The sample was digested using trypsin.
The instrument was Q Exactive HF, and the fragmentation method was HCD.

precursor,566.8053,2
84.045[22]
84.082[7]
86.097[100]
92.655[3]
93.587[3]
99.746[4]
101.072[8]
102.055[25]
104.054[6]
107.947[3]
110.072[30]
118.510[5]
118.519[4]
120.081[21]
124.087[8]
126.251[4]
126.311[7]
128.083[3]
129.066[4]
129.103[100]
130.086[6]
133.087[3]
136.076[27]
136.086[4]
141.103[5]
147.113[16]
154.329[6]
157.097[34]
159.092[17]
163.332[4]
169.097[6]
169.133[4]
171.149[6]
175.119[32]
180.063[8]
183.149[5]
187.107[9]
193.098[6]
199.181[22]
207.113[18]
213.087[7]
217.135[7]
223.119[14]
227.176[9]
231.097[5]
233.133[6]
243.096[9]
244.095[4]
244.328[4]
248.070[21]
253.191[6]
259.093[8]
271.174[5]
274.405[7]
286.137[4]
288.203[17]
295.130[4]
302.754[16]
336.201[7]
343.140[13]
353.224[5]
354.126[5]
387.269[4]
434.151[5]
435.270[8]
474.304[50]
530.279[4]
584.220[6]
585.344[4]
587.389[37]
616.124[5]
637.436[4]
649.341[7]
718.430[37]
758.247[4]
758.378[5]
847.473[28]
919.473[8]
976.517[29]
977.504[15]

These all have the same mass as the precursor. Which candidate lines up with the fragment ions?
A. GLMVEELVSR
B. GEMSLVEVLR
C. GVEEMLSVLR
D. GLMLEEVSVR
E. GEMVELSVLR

C, i.e. GVEEMLSVLR. Matched b and y ions per candidate: 2 for A, 3 for B, 10 for C, 1 for D and 5 for E.

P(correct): 99%
Assigned peaks: {"84.045": "imm E-H2O", "86.097": "imm L/I", "102.055": "imm E", "104.054": "imm M", "129.103": "a2+", "157.097": "b2+", "169.097": "int. SV-H2O", "175.119": "y1+", "187.107": "int. SV", "231.097": "int. EE-CO", "259.093": "int. EE", "271.174": "y2-NH3+", "286.137": "b3+", "288.203": "y2+", "387.269": "y3+", "474.304": "y4+", "587.389": "y5+", "718.430": "y6+", "847.473": "y7+", "976.517": "y8+"}